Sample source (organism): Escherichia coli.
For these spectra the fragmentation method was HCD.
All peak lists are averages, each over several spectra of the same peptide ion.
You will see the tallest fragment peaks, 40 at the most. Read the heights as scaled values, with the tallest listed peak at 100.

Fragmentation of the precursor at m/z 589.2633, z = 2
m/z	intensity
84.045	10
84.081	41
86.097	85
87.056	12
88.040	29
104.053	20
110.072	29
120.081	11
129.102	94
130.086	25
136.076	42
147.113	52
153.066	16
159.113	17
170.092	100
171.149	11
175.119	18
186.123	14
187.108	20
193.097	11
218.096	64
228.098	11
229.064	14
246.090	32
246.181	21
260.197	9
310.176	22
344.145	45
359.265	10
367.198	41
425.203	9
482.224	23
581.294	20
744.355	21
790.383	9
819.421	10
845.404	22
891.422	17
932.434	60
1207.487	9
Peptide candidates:
- NMSTYVDY[Carbamidomethyl]K 0.99
Modified residues: carbamidomethylation on Y8; Elemental formula: C51H76N12O18S; Calculated mass: 1176.5121 Da; Explained intensity: 54%; Cleavages seen: 7 of 8
Ions assigned: 84.081 [Imm-K-NH3], 87.056 [a1], 88.040 [Imm-D], 104.053 [Imm-M], 129.102 [y1-H2O], 130.086 [y1-NH3], 136.076 [Imm-Y], 147.113 [y1], 218.096 [a2], 229.064 [b2-NH3], 246.090 [b2], 367.198 [y2], 482.224 [y3], 581.294 [y4], 744.355 [y5], 845.404 [y6], 932.434 [y7]